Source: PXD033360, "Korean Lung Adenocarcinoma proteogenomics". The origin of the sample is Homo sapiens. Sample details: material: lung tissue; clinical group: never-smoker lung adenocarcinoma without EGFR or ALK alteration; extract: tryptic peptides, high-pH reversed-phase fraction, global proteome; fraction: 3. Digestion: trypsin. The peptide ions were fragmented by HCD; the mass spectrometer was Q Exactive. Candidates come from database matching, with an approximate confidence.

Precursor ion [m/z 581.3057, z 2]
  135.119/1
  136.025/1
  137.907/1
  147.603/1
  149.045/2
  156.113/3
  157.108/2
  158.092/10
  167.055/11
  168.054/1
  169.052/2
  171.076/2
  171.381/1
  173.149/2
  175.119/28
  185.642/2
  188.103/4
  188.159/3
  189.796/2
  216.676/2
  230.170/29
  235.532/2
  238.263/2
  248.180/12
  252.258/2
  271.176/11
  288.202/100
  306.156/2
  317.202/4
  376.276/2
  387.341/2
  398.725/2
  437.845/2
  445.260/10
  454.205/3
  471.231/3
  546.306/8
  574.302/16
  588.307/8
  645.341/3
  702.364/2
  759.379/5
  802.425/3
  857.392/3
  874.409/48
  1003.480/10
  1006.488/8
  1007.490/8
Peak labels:
m/z 157.11: y1-H2O
m/z 158.09: y1-NH3
m/z 175.12: y1
m/z 230.17: cleaved tag
m/z 271.18: y2-NH3
m/z 288.20: y2
m/z 317.20: b1
m/z 445.26: b2
m/z 546.31: a3
m/z 574.30: b3
m/z 588.31: y6
m/z 645.34: b4
m/z 702.36: b5
m/z 759.38: b6
m/z 874.41: b7
Top hit: (tmt)-SQEAGGDLR
Conf.: 99%
Modified residues: a TMT 6/10/11-plex tag on the N-terminus
Monoisotopic mass: 1160.5989 Da
Matched intensity: 73%
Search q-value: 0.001
Taxon: Homo sapiens
Neutral mass: 1160.597 Da